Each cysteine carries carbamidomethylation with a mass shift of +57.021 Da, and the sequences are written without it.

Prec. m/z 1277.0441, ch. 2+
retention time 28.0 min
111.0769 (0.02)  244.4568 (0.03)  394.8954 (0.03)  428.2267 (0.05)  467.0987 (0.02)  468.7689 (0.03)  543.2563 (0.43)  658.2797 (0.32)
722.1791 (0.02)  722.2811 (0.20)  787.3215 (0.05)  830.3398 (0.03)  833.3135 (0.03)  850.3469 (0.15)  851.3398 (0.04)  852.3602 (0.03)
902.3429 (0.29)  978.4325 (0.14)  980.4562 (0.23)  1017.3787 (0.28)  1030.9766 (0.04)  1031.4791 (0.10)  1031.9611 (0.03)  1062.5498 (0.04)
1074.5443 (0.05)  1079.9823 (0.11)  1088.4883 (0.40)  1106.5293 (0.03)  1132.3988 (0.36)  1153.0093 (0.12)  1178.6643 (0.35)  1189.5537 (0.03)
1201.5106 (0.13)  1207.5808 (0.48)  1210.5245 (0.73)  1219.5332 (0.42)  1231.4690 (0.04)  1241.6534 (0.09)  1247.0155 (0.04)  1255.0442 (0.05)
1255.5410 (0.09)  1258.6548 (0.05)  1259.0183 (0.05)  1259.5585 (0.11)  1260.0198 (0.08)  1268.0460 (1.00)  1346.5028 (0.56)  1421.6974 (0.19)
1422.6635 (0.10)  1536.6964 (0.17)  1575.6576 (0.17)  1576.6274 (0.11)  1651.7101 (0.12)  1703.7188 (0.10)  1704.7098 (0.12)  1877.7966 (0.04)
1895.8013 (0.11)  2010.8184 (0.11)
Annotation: 722.2811 y6, 850.3469 y7, 978.4325 y8, 1106.5293 y9, 1207.5808 y10, 1421.6974 y12, 1536.6964 y13, 1651.7101 y14, 1895.8013 y16, 2010.8184 y17, 428.2267 b4, 543.2563 b5, 658.2797 b6, 787.3215 b7, 902.3429 b8, 1017.3787 b9, 1132.3988 b10, 1231.4690 b11, 1346.5028 b12, 1575.6576 b14, 1703.7188 b15, 852.3602 b15++, 980.4562 b17++, 1030.9766 b18++, 1088.4883 b19++, 1153.0093 b20++, 1210.5245 b21++, 833.3135 y7-NH3, 1189.5537 y10-H2O, 1877.7966 y16-H2O, 1079.9823 b19-NH3++, 1201.5106 b21-H2O++, 1268.0460 precursor-H2O++, 1031.4791 b18++ 13C, 1704.7098 b15 13C
Proposed peptide: RAAEDDEDDDVDTKKQKTDEDD
Posterior probability: 99%
Elemental formula: C99H157N29O50
Theoretical neutral mass: 2552.0634 Da
Error: +4.0 ppm
Share of listed intensity explained: 80%
Backbone bonds with an ion: 18 of 21
Source protein: Prothymosin alpha (PTMA, P06454)
Protein's organism: Homo sapiens
Neutral mass: 2552.074 Da

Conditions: Sample organism: Homo sapiens. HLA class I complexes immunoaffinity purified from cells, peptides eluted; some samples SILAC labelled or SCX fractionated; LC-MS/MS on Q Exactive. Conditions of this sample: strain: HCC1937; material: cells; extract: HLA class I bound peptides (immunoprecipitation); method: Q Exactive. The spectra were recorded with HCD fragmentation.